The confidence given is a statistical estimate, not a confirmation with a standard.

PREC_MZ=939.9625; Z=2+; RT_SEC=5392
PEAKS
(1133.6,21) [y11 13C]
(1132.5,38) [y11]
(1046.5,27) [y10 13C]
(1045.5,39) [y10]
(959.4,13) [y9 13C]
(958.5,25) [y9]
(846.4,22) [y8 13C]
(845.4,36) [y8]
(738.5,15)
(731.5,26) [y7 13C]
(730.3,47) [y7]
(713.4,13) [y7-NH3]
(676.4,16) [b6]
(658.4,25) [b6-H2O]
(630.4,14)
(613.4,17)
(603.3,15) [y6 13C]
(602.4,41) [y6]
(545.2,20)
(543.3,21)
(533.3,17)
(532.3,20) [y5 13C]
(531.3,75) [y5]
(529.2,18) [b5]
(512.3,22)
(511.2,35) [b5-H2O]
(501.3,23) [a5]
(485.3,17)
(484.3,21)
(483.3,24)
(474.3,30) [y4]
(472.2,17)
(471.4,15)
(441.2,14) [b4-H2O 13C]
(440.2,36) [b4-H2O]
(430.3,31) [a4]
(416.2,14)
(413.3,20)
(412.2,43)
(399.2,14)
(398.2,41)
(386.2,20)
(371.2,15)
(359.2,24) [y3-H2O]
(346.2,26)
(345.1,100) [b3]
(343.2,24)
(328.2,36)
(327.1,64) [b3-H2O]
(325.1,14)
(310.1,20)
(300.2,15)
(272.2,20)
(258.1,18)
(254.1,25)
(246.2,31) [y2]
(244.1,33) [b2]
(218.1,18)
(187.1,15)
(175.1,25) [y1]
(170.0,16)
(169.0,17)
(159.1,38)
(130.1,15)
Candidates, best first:
1. WGTIAFASSLDQAGPMAR: 99%
Modified residues: none
Theoretical neutral mass: 1877.9094 Da
Precursor mass error: +0.5 ppm
Bond coverage: 14 of 17
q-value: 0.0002
Measured neutral mass: 1877.910 Da
Stretches of unproven order: W1-G2, I4-A5, P15-M16

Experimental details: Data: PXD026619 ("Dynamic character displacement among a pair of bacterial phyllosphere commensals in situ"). Species in the dataset: Rhizobium sp. Leaf68 and Sphingomonas sp. Leaf257. The digesting enzyme was trypsin. Fragment spectra were generated by HCD and measured on Orbitrap Fusion. Fragments were measured at unit resolution, so match them within 0.5 m/z.